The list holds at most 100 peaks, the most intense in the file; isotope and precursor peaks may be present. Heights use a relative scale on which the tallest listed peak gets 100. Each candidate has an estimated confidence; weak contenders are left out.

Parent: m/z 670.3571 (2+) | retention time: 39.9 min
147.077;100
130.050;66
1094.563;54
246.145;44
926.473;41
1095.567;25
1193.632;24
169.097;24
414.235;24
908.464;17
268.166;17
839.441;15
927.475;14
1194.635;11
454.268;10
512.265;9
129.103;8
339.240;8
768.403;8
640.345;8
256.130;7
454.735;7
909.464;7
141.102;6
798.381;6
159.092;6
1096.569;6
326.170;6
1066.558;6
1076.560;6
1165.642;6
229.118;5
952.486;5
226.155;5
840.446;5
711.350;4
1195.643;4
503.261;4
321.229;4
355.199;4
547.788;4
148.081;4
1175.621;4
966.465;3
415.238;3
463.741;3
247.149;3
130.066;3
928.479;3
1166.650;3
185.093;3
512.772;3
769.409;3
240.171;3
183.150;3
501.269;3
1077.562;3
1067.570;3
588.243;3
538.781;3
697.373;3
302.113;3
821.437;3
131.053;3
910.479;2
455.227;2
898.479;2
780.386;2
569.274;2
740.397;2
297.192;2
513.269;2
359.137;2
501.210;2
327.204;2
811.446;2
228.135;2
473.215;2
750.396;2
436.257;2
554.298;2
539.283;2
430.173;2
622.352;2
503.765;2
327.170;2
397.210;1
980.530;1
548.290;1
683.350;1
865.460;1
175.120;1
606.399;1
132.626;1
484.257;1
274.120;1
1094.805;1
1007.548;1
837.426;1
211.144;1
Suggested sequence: KPIDWGAASPAVQ
Confidence: 99%
Molecular formula: C61H94N16O18
Intensity explained: 90%
Organism: Homo sapiens
Neutral mass: 1338.700 Da
Cleavage: one end was not made by the enzyme
Ion assignments: 147.077 [y1], 246.145 [y2], 414.235 [y4], 501.269 [y5], 226.155 [b2], 339.240 [b3], 454.268 [b4], 640.345 [b5], 697.373 [b6], 768.403 [b7], 839.441 [b8], 926.473 [b9], 463.741 [b9^2], 512.265 [b10^2], 1094.563 [b11], 547.788 [b11^2], 1193.632 [b12], 130.050 [y1-17], 228.135 [y2-18], 229.118 [y2-17], 397.210 [y4-17], 554.298 [y6-18], 321.229 [b3-18], 436.257 [b4-18], 750.396 [b7-18], 821.437 [b8-18], 908.464 [b9-18], 454.735 [b9-18^2], 455.227 [b9-17^2], 503.261 [b10-18^2], 1076.560 [b11-18], 538.781 [b11-18^2], 1175.621 [b12-18], 811.446 [a8], 898.479 [a9], 1165.642 [a12], 141.102 [int(PA-28)], 169.097 [int(PA)], 183.150 [int(PI-28)], 185.093 [int(SP)], 211.144 [int(PI)], 256.130 [int(ASP)], 268.166 [int(PAV)], 274.120 [int(DW-28)], 302.113 [int(DW)], 326.170 [int(PID)], 355.199 [int(SPAV)], 359.137 [int(DWG)], 430.173 [int(DWGA)], 569.274 [int(PIDWG)], 159.092 [immonium W], 131.053 [y1-17 M+1], 148.081 [y1 M+1], 247.149 [y2 M+1], 415.238 [y4 M+1], 503.765 [b10-18^2 M+1], 539.283 [b11-18^2 M+1], 548.290 [b11^2 M+1], 769.409 [b7 M+1], 840.446 [b8 M+1], 909.464 [b9-18 M+1], 927.475 [b9 M+1], 928.479 [b9 M+2], 1077.562 [b11-18 M+1], 1095.567 [b11 M+1], 1096.569 [b11 M+2], 1166.650 [a12 M+1], 1194.635 [b12 M+1], 1195.643 [b12 M+2]

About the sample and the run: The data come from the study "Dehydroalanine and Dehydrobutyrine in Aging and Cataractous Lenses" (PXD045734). The analysed material came from Homo sapiens. Sample details: material: lens fiber cells; extract: urea-insoluble fraction; lens region: inner nucleus. Proteins were proteolysed with trypsin. Acquisition: HCD on Q Exactive.